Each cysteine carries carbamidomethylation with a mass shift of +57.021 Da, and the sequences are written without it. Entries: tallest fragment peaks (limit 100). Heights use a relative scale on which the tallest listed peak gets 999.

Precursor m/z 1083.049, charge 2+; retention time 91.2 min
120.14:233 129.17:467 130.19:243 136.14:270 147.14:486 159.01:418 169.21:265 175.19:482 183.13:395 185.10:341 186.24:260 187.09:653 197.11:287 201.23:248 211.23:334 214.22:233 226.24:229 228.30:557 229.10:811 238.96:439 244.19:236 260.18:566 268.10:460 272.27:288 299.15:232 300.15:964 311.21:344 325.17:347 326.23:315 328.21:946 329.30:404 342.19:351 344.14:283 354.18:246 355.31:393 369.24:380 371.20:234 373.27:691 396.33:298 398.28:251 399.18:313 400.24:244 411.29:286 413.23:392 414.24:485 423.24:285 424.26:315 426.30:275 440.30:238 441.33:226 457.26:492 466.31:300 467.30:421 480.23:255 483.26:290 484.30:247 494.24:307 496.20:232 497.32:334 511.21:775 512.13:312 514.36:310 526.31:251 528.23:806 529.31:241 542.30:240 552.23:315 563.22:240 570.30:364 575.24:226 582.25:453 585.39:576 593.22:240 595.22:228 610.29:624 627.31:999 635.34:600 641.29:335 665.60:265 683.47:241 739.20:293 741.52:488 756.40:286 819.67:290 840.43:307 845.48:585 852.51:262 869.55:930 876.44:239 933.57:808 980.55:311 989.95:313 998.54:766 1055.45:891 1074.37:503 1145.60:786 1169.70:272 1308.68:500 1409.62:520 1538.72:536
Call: DAINNVETYFEQRPDLLK
Est. probability: 99%
Chemical formula: C96H149N25O32 | Monoisotopic mass: 2164.0800 Da | Matched intensity: 42% | Observed mass: 2164.083 Da
Explained peaks:
627.31,b6
300.15,b3
869.55,y7
933.57,y15^2+
528.23,b5
1145.60,y9
511.21,b5-17
998.54,y8
373.27,y3
187.09,b2
610.29,b6-17
585.39,y5
260.18,y2
1538.72,y12
1409.62,y11
1074.37,precursor-18^2+
1308.68,y10
741.52,y6
147.14,y1
414.24,b4
159.01,a2
989.95,y16^2+
512.13,b5-17 isotope
739.20,b7-17
819.67,y13^2+
272.27,a3
756.40,b7
136.14,Y immonium
852.51,y7-17
529.31,b5 isotope
876.44,y14^2+
120.14,F immonium

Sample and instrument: Sample organism: Salmonella phage SPN3US. Sample conditions: material: cells; medium: M9CA medium with glucose. The proteins underwent trypsin digestion. Data acquired on Orbitrap Fusion Lumos. Fragment m/z values are accurate only to about 0.5.